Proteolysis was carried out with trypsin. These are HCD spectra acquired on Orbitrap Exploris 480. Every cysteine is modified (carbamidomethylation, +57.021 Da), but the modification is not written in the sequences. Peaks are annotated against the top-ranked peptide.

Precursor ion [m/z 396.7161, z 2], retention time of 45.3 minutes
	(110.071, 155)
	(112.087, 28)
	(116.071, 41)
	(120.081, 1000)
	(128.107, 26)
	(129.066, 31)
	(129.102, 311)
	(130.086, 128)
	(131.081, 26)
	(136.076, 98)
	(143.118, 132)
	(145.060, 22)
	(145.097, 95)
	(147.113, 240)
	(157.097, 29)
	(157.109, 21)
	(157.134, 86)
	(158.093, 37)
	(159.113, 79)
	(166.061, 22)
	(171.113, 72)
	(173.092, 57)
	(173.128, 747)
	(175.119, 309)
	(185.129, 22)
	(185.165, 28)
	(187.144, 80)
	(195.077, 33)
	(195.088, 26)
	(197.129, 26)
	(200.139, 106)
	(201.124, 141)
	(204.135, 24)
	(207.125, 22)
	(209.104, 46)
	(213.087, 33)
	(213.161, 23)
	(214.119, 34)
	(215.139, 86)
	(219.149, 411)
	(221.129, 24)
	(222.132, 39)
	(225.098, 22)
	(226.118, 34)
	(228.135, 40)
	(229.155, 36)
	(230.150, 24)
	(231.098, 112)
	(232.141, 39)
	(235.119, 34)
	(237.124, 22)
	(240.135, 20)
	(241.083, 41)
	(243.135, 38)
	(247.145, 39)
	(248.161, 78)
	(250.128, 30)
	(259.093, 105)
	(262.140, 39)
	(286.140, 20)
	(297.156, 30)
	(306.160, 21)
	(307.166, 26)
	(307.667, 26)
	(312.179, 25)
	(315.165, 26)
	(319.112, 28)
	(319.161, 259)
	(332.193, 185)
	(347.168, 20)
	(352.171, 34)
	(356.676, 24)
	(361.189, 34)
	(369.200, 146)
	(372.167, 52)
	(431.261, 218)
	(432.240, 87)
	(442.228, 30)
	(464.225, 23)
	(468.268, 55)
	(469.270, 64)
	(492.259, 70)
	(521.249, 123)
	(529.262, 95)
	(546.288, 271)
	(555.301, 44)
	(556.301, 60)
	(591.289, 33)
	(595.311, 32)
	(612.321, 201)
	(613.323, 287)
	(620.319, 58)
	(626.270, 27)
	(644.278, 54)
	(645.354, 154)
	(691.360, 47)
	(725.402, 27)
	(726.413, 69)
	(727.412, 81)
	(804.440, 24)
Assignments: 120.081 is imm F, 129.102 is y(1)-H2O, 130.086 is y(1)-NH3, 147.113 is y(1), 219.149 is a(2), 247.145 is b(2), 262.140 is y(2), 286.140 is int IGD, 319.161 is y(3), 361.189 is b(3), 432.240 is y(4), 529.262 is y(5)-NH3, 546.288 is y(5), 645.354 is y(6)
Shortlist:
#1 FVNIGDK [99%]
Precursor mass error: -0.1 ppm
Cleavages seen: 6 of 6
Precursor neutral mass: 791.418 Da
Order taken from the database: none